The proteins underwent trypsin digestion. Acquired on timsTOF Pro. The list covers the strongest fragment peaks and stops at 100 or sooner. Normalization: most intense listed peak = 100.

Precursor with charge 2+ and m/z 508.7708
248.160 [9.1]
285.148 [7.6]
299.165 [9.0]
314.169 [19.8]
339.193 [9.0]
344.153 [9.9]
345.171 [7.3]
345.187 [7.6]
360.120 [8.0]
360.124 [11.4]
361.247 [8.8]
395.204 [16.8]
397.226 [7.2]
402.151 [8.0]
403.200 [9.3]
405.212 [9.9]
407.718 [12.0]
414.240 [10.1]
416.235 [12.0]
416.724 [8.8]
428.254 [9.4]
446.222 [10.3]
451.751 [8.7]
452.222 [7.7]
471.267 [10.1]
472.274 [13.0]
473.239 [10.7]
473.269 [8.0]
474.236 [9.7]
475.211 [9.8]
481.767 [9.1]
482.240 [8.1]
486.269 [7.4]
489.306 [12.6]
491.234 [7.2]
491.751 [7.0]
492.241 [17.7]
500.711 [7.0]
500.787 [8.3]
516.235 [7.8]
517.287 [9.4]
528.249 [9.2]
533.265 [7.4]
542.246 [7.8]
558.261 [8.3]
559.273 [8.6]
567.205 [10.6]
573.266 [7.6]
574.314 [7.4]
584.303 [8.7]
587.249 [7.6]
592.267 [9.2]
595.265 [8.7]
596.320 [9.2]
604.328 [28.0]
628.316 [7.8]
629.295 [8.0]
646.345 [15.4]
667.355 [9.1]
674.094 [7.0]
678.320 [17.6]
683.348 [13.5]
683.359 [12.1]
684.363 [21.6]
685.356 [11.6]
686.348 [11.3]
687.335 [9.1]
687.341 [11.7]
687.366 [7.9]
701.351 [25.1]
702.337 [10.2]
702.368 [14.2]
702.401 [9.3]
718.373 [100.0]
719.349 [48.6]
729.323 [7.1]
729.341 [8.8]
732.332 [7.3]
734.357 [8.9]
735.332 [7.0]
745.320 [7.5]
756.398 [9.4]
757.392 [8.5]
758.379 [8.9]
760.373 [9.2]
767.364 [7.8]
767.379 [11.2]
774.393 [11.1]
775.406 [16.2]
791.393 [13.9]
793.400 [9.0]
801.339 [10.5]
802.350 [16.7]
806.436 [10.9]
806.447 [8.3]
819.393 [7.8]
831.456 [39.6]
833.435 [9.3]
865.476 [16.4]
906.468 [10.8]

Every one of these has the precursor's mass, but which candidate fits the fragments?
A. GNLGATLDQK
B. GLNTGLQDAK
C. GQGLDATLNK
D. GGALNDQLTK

Best fit: D
The counts of b and y ions that match are 1 for A, 2 for B, 4 for C and 9 for D.

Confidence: 99%
What each peak is:
* 718.37 = y6
* 831.46 = y7
* 604.33 = y5
* 701.35 = y6-17
* 395.20 = b5-18
* 472.27 = y4-17
* 489.31 = y4
* 407.72 = y7-17^2+
* 416.24 = y7^2+
* 528.25 = b6
* 248.16 = y2
* 361.25 = y3
* 451.75 = y8^2+